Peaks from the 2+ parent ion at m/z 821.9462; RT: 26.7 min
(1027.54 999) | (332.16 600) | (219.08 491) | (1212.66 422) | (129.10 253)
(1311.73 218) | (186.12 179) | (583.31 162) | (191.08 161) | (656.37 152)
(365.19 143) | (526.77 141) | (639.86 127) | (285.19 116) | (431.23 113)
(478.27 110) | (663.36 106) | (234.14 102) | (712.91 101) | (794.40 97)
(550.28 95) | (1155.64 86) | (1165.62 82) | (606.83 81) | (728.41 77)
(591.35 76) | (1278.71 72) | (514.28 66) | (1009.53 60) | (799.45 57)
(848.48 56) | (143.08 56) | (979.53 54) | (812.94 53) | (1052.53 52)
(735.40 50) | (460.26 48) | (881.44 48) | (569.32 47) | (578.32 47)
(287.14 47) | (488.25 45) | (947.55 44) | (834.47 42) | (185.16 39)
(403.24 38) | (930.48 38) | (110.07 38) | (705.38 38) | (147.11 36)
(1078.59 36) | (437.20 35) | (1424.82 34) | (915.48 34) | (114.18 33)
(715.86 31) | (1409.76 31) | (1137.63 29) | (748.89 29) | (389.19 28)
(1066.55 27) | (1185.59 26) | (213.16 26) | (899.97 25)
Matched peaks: 147.11 [y1], 234.14 [y2], 365.19 [y3], 478.27 [y4], 591.35 [y5], 728.41 [y6], 799.45 [y7], 930.48 [y8], 1027.54 [y9], 514.28 [y9++], 1155.64 [y10], 578.32 [y10++], 1212.66 [y11], 606.83 [y11++], 1311.73 [y12], 656.37 [y12++], 1424.82 [y13], 712.91 [y13++], 219.08 [b2], 332.16 [b3], 431.23 [b4], 488.25 [b5], 915.48 [b9], 1052.53 [b10], 526.77 [b10++], 1165.62 [b11], 583.31 [b11++], 1278.71 [b12], 639.86 [b12++], 1409.76 [b13], 705.38 [b13++], 748.89 [b14++], 129.10 [y1-H2O], 460.26 [y4-H2O], 1009.53 [y9-H2O], 1137.63 [y10-H2O], 569.32 [y10-H2O++], 191.08 [a2], 403.24 [a4], 812.94 [precursor-H2O++], 185.16 [internal-IV-CO], 186.12 [internal-GK], 213.16 [internal-IV], 285.19 [internal-VGK], 437.20 [internal-PMAH], 550.28 [internal-PMAHL], 663.36 [internal-PMAHLL], 110.07 [imm(H)]
Peptide matches:
1. SMIVGKPMAHLLMSK (0.99)
Calculated mass: 1641.8769 Da; Intensity explained: 90%; Backbone bonds with an ion: 13 of 14; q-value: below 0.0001; From protein: Bifunctional protein FolD (folD, B2UM17); Residues: 166-180; Organism: Akkermansia muciniphila; Residues the ladder does not order: S1-M2

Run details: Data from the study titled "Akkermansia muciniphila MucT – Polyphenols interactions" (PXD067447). Organism of origin: Akkermansia muciniphila ATCC BAA-835. The study examines how the gut bacterium Akkermansia muciniphila MucT adapts at the proteome level to dietary proanthocyanidins, with attention to iron acquisition and xenosiderophore uptake. Cultures were grown in basal medium with cranberry PACs, grape skin PACs, urolithin A or a vehicle control, in triplicate, and harvested after 12 and 21 hours. Recorded for this sample: strain: MucT (ATCC BAA-835); material: cells; medium: basal medium; treatment: vehicle control; time: 12 h. Protease for the digest: trypsin. Instrument: Orbitrap Exploris 480 (fragmentation by HCD).